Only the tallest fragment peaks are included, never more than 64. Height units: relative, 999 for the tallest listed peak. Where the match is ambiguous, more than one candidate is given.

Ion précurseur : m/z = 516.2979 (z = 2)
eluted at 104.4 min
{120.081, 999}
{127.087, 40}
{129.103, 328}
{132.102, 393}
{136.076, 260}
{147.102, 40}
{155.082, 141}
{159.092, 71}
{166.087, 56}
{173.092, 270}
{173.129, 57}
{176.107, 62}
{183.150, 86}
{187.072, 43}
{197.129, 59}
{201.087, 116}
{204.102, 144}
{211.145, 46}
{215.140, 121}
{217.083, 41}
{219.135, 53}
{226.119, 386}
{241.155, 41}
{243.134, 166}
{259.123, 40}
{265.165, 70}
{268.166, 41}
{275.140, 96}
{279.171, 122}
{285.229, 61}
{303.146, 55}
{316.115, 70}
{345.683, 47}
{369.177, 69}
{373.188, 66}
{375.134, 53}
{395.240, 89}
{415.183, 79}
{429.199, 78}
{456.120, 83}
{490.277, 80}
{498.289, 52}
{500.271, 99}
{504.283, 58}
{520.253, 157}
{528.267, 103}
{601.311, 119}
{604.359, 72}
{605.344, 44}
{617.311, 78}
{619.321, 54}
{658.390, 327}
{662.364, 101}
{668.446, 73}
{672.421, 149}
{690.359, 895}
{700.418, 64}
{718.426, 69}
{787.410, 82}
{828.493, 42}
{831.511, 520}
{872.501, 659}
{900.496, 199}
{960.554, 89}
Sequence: AEYRLGPLL - high, 99%
Modified residues: none | Molecular formula: C48H78N12O13 | Calculated mass: 1030.5811 Da | Error: +0.1 ppm | Matched intensity: 43% | Source protein: Serine/threonine-protein kinase pim-2 (PIM2, Q9P1W9) | Residues: 30-38 | Protein's organism: Homo sapiens | Measured neutral mass: 1030.581 Da
Ion assignments:
132.10	y1
136.08	imm. Y
173.09	a2
201.09	b2
268.17	internal LGP
345.68	b6²⁺
490.28	internal YRLG
520.25	b4
662.36	a6
668.45	y6
690.36	b6
787.41	b7
831.51	y7
872.50	a8
900.50	b8
960.55	y8

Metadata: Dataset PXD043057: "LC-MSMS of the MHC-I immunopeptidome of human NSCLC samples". Sample source (organism): Homo sapiens. Recorded for this sample: material: lung tumor tissue; clinical group: non-small cell lung carcinoma; extract: MHC class I immunoprecipitation (W6/32), eluted peptides. The workflow contained no protease digestion step. Run on orbitrap.